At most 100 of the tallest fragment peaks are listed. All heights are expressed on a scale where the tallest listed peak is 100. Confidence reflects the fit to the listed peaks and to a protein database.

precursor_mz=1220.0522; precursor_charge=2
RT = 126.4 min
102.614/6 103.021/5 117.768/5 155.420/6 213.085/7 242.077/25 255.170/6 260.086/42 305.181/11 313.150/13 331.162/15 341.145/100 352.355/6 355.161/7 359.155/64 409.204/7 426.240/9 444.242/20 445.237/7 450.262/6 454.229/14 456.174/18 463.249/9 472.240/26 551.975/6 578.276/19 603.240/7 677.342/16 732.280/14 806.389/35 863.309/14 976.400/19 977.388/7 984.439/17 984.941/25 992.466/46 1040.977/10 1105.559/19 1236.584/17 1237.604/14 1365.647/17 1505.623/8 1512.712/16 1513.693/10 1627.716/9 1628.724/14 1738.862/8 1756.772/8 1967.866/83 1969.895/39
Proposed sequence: DGSVLPDQDFEMLWEVDSASAK
ID confidence: possible, 50%
Other contenders: DGSVLPDQDFEMIWEVDSASAK - possible, 50%
Mass alone cannot separate the I and L versions.
Observed mass: 2438.090 Da
Explained peaks (top candidate): 305.18 -> y3 | 463.25 -> y5 | 578.28 -> y6 | 677.34 -> y7 | 806.39 -> y8 | 992.47 -> y9 | 1105.56 -> y10 | 1236.58 -> y11 | 1365.65 -> y12 | 1512.71 -> y13 | 1627.72 -> y14 | 1967.87 -> y17 | 984.44 -> y17²⁺ | 1040.98 -> y18²⁺ | 260.09 -> b3 | 359.16 -> b4 | 472.24 -> b5 | 445.24 -> y5-H2O | 242.08 -> b3-H2O | 341.15 -> b4-H2O | 454.23 -> b5-H2O | 331.16 -> a4 | 444.24 -> a5 | 213.09 -> internal PD | 456.17 -> internal PDQD | 603.24 -> internal PDQDF | 732.28 -> internal PDQDFE | 984.94 -> y17²⁺ 13C | 1628.72 -> y14 13C

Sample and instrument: Cleavage enzyme: trypsin. The instrument in this experiment was Orbitrap Exploris 480; ions were fragmented by HCD.